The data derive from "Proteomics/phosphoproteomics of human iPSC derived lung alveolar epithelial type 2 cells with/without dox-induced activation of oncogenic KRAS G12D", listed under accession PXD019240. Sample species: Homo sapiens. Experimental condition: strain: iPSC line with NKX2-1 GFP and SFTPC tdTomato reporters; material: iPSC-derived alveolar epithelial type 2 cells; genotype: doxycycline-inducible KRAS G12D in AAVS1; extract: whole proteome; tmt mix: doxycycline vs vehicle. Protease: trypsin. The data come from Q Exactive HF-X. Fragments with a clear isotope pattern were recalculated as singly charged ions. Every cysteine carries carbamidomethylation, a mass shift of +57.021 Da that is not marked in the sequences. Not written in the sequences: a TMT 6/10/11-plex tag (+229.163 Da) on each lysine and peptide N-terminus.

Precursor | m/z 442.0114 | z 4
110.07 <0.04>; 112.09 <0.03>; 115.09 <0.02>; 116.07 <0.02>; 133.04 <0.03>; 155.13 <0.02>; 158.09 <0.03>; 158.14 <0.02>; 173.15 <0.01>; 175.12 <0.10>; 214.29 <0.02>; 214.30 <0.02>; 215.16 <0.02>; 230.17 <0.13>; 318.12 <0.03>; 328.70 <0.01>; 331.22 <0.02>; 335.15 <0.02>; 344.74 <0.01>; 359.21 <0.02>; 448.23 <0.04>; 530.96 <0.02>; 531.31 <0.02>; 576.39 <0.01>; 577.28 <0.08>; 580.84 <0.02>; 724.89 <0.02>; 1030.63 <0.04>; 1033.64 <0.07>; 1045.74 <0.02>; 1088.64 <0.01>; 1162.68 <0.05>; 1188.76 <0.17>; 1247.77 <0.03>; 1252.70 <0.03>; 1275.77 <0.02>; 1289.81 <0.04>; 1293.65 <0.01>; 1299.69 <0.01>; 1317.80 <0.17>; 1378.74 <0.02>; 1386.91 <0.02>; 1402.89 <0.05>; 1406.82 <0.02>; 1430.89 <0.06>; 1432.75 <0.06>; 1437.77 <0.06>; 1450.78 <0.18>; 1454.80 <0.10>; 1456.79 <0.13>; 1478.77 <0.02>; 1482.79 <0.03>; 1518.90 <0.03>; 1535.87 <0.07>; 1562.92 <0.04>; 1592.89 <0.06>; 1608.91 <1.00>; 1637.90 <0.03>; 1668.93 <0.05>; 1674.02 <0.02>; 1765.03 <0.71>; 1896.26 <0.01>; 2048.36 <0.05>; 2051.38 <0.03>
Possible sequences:
1. EKKDELCR [99%]
PTMs: only the fixed ones; Molecular formula: C67[13C]12H136N17[15N]3O22S; Monoisotopic mass: 1764.0172 Da; Error: -0.4 ppm; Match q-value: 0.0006; Species: Homo sapiens; Order not fixed by the main ion series: K2-D4
Assigned peaks: 175.12 = y(1); 335.15 = y(2); 448.23 = y(3); 577.28 = y(4); 1406.82 = y(7); 359.21 = b(1); 1188.76 = b(4); 1317.80 = b(5); 1430.89 = b(6); 158.09 = y(1)-NH3; 318.12 = y(2)-NH3; 331.22 = a(1); 1045.74 = a(3); 1289.81 = a(5); 1402.89 = a(6); 1765.03 = p; 112.09 = imm R-NH3; 133.04 = imm C(cam); 230.17 = intact tag